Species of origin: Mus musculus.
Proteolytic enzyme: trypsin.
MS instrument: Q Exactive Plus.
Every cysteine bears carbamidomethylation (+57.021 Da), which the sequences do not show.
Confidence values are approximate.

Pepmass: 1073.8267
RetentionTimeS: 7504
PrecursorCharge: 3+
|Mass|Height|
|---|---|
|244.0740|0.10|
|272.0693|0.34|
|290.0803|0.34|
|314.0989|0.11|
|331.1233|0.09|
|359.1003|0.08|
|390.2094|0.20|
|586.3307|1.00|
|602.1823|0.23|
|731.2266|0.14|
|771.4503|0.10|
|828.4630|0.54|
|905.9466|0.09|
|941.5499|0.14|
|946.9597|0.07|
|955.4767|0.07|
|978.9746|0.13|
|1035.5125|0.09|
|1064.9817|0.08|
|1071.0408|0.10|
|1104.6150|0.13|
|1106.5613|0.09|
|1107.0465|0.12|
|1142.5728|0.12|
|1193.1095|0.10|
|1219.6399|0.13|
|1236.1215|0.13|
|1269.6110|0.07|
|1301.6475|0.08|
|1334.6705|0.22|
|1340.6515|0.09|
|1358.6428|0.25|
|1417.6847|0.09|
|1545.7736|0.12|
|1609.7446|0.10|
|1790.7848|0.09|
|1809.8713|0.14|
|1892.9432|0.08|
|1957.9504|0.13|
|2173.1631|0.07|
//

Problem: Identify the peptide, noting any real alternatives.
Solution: ECSQDESTAAAIFTVQM[+15.9949]DDYLGGKPVQSR (99%)

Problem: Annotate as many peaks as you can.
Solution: 272.0693 [b_2-H2O+], 290.0803 [b_2+], 331.1233 [int(SQD)], 359.1003 [b_3-H2O+], 390.2094 [y_3+], 586.3307 [y_5+], 602.1823 [b_5-H2O+], 731.2266 [b_6-H2O+], 771.4503 [y_7+], 828.4630 [y_8+], 941.5499 [y_9+], 978.9746 [y_17++], 1035.5125 [y_18++], 1071.0408 [y_19++], 1104.6150 [y_10+], 1106.5613 [y_20++], 1219.6399 [y_11+], 1236.1215 [y_23++], 1334.6705 [y_12+], 1545.7736 [y_14-CH4SO+], 1609.7446 [y_14+], 1809.8713 [y_16+], 1892.9432 [y_17-CH4SO+]

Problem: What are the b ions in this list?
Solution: b2.

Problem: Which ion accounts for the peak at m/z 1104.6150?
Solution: The annotation at m/z 1104.6150 is y_10+, which stands for the last 10 residues (YLGGKPVQSR), charge 1+.

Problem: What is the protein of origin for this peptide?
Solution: Scinderin (Scin, Q60604), residues 69 to 97.

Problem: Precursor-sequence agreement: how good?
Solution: Calculation gives m/z 1073.8238, hence an error of +2.7 ppm.